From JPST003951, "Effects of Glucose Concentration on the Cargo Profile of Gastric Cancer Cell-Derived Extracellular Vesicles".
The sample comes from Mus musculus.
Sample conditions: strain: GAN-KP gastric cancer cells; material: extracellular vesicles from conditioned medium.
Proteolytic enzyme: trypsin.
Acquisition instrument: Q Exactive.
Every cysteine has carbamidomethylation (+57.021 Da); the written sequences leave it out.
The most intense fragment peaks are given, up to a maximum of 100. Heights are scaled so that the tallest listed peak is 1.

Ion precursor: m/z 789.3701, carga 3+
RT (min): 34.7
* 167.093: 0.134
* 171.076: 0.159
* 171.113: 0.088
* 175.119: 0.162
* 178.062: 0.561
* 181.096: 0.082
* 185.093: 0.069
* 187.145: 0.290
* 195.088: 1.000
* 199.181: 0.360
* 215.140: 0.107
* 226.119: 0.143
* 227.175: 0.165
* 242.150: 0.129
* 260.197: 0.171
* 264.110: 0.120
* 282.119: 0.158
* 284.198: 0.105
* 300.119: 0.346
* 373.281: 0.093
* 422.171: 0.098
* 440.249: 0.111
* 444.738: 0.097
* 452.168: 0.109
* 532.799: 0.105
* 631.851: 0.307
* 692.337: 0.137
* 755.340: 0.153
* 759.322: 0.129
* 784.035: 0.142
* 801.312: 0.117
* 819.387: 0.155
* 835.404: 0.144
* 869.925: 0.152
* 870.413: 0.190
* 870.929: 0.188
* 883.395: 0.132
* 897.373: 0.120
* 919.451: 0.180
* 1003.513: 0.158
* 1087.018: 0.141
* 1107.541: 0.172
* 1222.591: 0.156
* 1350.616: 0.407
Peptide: GHSTSTDDTSDPTSKEFEALIK (prob. 0.90)
Modified residues: none; Theoretical neutral mass: 2365.0921 Da; Cleavages seen: 9 of 21; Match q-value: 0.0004; From protein: Carboxypeptidase D (Cpd, O89001); Protein's organism: Mus musculus
Assignments: 260.197 is y2, 373.281 is y3, 187.145 is y3²⁺, 532.799 is y9²⁺, 631.851 is y11²⁺, 195.088 is b2, 282.119 is b3, 801.312 is b8, 759.322 is b15²⁺, 897.373 is b17²⁺, 264.110 is b3-H2O, 167.093 is a2, 300.119 is int(SDP)